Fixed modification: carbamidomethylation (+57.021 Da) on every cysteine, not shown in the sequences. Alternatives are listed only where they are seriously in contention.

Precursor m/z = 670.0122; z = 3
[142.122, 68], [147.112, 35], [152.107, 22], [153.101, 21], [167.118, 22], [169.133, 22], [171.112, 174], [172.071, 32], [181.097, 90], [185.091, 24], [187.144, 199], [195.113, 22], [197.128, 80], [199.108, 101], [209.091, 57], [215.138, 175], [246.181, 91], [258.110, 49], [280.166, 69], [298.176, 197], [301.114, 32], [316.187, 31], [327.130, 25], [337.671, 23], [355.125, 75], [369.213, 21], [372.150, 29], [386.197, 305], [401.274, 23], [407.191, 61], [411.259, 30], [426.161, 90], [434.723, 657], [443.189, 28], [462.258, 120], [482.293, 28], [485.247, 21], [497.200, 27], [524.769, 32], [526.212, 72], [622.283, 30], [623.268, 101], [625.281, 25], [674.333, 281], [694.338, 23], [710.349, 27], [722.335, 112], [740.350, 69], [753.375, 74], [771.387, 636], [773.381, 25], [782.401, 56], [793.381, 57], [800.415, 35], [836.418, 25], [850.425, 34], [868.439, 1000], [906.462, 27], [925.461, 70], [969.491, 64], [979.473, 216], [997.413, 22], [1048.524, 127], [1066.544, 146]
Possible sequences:
  LTTLANGEAAPTPPPDSEVK (confidence 0.99)
PTMs: none
Elemental formula: C87H142N22O32
Calculated monoisotopic mass: 2007.0161 Da
Error: -0.6 ppm
Explained intensity: 82%
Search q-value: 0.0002
Source protein: ATP-dependent RNA helicase DDX18 (Ddx18, Q8K363)
Position in protein: 90-109
Taxon: Mus musculus
Neutral mass: 2007.015 Da
Order taken from the database: L1-T2, L4-E8, P15-D16, S17-E18
Identified fragments:
147.112 y1 +K
246.181 y2 +V
462.258 y4 +SE
674.333 y6 +PD
337.671 y6^2
771.387 y7 +P
386.197 y7^2
868.439 y8 +P
434.723 y8^2
969.491 y9 +T
485.247 y9^2
1066.544 y10 +P
215.138 b2 +LT
316.187 b3 +T
800.415 b8
753.375 y7-18
850.425 y8-18
1048.524 y10-18
524.769 y10-18^2
197.128 b2-18
298.176 b3-18
411.259 b4-18
482.293 b5-18
782.401 b8-18
925.461 b10-17
187.144 a2
167.118 int(PP-28)
171.112 int(PT-28)
172.071 int(NG)
181.097 int(PT-18)
195.113 int(PP)
199.108 int(PT)
258.110 int(GEA)
301.114 int(NGE)
372.150 int(ANGE)
407.191 int(PPPD)
526.212 int(PPDSE)
623.268 int(PPPDSE)
625.281 int(PPDSEV)

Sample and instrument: Sample: Mus musculus. Conditions of this sample: strain: Pkd1 flox/flox; Pax8rtTA; TetOCre; material: primary kidney cell culture; extract: anti-Anks3 immunoprecipitate, 75 kDa gel band. For digestion, trypsin was used. The data come from Q Exactive Plus.